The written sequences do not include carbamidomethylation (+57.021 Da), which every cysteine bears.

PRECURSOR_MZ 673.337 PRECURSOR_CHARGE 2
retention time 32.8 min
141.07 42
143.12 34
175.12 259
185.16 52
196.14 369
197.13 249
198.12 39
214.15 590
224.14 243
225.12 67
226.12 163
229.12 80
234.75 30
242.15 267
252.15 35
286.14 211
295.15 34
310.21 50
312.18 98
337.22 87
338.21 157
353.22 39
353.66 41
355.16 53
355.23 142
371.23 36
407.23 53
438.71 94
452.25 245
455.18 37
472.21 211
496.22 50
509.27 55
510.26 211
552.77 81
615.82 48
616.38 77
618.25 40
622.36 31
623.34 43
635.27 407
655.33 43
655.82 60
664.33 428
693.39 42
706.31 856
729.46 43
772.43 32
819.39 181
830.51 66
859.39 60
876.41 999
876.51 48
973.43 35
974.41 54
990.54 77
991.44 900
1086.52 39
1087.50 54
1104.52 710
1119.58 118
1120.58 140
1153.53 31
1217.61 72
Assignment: QLLDGLAYCHR 0.99
Chemical formula: C58H92N18O17S | Intensity explained: 80%
Ions assigned:
141.07 42 (?)
143.12 34 (?)
175.12 259 (y1)
185.16 52 (?)
196.14 369 (?)
197.13 249 (?)
198.12 39 (?)
214.15 590 (a2)
224.14 243 (b2-H2O)
225.12 67 (b2-NH3)
226.12 163 (?)
229.12 80 (int LD)
234.75 30 (?)
242.15 267 (b2)
252.15 35 (?)
286.14 211 (int LDG)
295.15 34 (y2-NH3)
310.21 50 (?)
312.18 98 (y2)
337.22 87 (b3-H2O)
338.21 157 (b3-NH3)
353.22 39 (?)
353.66 41 (y5 2+)
355.16 53 (?)
355.23 142 (b3)
371.23 36 (?)
407.23 53 (?)
438.71 94 (y7 2+)
452.25 245 (b4-H2O)
455.18 37 (y3-NH3)
472.21 211 (y3)
496.22 50 (y8 2+)
509.27 55 (b5-H2O)
510.26 211 (b5-NH3)
552.77 81 (y9 2+)
615.82 48 (?)
616.38 77 (?)
618.25 40 (y4-NH3)
622.36 31 (b6-H2O)
623.34 43 (b6-NH3)
635.27 407 (y4)
655.33 43 (?)
655.82 60 (?)
664.33 428 (p-H2O 2+)
693.39 42 (b7-H2O)
706.31 856 (y5)
729.46 43 (?)
772.43 32 (?)
819.39 181 (y6)
830.51 66 (?)
859.39 60 (y7-NH3)
876.41 999 (y7)
876.51 48 (?)
973.43 35 (y8-H2O)
974.41 54 (y8-NH3)
990.54 77 (?)
991.44 900 (y8)
1086.52 39 (y9-H2O)
1087.50 54 (y9-NH3)
1104.52 710 (y9)
1119.58 118 (?)
1120.58 140 (?)
1153.53 31 (b10-H2O)
1217.61 72 (y10)

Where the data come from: The proteins had been digested by trypsin. MS instrument: Orbitrap Fusion.